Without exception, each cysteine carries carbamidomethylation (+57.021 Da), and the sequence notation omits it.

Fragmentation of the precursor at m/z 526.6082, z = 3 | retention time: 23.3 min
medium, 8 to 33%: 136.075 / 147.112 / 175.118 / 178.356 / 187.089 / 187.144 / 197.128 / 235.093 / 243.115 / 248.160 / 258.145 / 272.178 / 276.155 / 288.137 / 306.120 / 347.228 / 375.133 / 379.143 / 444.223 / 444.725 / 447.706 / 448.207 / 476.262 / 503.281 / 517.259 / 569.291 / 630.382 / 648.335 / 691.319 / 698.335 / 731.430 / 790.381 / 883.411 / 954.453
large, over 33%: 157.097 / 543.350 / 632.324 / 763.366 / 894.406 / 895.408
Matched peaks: {"y5": 543.350, "y1": 147.112, "y5^2": 272.178, "b6-H2O": 698.335, "y6": 630.382, "y7": 731.430, "b5-H2O": 569.291, "y3": 347.228, "y2": 248.160}
Sequence: ESEKIEMTSPVVTK
Est. probability: 0.90
Modified residues: none
Monoisotopic mass: 1576.8018 Da
Intensity explained: 23%
Bond coverage: 6 of 13
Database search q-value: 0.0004
Observed mass: 1576.803 Da
Order not fixed by the main ion series: E1-M7, P10-V11

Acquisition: Organism: Arabidopsis thaliana. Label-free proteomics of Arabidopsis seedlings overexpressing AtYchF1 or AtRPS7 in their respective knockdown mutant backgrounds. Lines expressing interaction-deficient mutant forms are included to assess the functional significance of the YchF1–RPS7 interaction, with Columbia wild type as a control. Recorded for this sample: material: whole seedlings; time: 11 days old. Proteins were digested with trypsin. Acquisition details: instrument Orbitrap Fusion Lumos, fragmentation HCD.